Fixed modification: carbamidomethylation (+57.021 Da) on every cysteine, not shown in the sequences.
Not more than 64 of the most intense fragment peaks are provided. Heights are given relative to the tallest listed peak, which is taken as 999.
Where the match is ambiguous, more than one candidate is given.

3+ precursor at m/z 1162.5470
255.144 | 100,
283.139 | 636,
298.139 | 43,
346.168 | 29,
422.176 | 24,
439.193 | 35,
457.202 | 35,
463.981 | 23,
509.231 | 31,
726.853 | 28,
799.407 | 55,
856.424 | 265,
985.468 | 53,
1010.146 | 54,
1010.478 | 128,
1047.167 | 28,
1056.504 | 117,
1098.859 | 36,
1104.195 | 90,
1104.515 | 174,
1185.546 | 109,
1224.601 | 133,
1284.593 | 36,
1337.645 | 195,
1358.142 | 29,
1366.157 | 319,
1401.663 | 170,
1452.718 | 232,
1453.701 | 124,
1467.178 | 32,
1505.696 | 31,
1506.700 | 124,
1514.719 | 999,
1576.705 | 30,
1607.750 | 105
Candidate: SSPGQPEAGPEGAQERPSQAAPAVEAEGPGSSQAPR via the M+1 peak
Estimated confidence: good
Could also be: -
PTMs: none
Molecular formula: C143H226N46O56
Matched intensity: 82%
Protein: Alpha-taxilin (TXLNA, P40222)
Observed mass: 3484.619 Da (M+1 peak)
Marked peaks: y2-NH3 = 255.144, PGQ internal = 283.139, PEA internal = 298.139, b5-H2O = 439.193, b5 = 457.202, PGQPE internal = 509.231, y15^2 = 726.853, y8 = 799.407, y9 = 856.424, y10 = 985.468, y11 = 1056.504, y34^3 = 1104.195, y12 = 1185.546, y25^2 = 1224.601, y13 = 1284.593, y27^2 = 1337.645, y28^2 = 1366.157, y29^2 = 1401.663, y15 = 1452.718, y31-H2O^2 = 1505.696, y16-NH3 = 1506.700, y31^2 = 1514.719

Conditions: Origin (species): Homo sapiens. Sample conditions: clinical group: rheumatoid arthritis; material: CD14+ monocytes; treatment: tocilizumab; time: 4 months; method: LC-MS/MS Q Exactive. Enzyme used for proteolysis: trypsin. The method of fragmentation was HCD.